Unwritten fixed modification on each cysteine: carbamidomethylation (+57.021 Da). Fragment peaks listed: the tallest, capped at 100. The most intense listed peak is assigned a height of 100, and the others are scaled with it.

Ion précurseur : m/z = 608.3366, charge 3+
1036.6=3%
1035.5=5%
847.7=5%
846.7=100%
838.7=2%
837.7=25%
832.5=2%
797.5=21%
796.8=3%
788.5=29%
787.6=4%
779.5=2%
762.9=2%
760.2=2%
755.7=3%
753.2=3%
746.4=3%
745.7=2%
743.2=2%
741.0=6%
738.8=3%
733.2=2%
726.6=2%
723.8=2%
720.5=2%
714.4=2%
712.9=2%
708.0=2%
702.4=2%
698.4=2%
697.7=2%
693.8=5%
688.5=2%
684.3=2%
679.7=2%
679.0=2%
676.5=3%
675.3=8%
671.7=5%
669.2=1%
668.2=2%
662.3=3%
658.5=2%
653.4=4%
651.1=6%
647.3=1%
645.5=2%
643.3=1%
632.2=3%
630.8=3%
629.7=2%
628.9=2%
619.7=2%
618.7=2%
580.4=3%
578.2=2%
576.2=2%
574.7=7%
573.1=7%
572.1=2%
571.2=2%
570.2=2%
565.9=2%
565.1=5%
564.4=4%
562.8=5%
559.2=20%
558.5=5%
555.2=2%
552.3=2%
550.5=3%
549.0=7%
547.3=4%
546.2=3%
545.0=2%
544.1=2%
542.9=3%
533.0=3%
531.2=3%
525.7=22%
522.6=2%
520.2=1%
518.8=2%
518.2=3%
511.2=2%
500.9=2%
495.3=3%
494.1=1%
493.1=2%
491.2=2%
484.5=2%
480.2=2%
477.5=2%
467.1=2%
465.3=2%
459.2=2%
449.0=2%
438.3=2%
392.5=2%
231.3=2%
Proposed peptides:
- DLYKTVWEISQKTVI, 99%
Chemical formula: C85H135N19O25; Share of listed intensity explained: 41%; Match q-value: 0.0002; Protein: Ribonucleoside-diphosphate reductase large chain (cdc22, P36602); Residues: 677-691; Observed mass: 1821.988 Da; Residues whose order the peaks leave open: D1-E8, S10-V14
Peak identities: b13-H2O 3+ 525.7, y6 675.3, y6 isotope 676.5, y7 788.5, b14-H2O 2+ 837.7, b14 2+ 846.7, b8 1035.5, b8 isotope 1036.6

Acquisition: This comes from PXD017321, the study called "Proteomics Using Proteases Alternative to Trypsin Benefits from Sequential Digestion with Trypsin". Species sampled: Schizosaccharomyces pombe OY26. Experimental condition: strain: oy26; material: whole cell lysate; extract: in-gel digest with AspN. Proteins were subjected to digestion with Asp-N. MS instrument: LTQ Orbitrap Elite | fragmentation: CID. Expect fragment mass errors of up to 0.5 m/z.